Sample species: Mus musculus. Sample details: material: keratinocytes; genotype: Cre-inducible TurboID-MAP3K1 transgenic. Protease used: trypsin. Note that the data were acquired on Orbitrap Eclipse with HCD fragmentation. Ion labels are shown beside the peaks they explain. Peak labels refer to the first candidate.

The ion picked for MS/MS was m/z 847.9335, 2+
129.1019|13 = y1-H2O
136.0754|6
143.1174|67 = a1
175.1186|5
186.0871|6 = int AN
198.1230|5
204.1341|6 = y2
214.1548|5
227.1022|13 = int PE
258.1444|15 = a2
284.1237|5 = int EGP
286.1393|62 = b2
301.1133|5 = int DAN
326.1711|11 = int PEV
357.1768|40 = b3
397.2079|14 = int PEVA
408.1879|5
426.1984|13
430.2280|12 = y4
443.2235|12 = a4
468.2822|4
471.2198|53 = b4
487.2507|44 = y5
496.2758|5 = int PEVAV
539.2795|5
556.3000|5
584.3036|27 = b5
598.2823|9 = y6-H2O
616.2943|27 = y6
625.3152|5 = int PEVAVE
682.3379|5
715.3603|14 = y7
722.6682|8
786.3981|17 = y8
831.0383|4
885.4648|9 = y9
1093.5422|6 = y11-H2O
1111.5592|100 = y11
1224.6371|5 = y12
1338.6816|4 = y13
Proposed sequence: [Carbamidomethyl]-LDANIPEVAVEGPEGK
Estimated confidence: medium, 65%
Other possibilities: LD[Carbamidomethyl]ANIPEVAVEGPEGK [very low, 5%]
The peaks do not settle the modification site.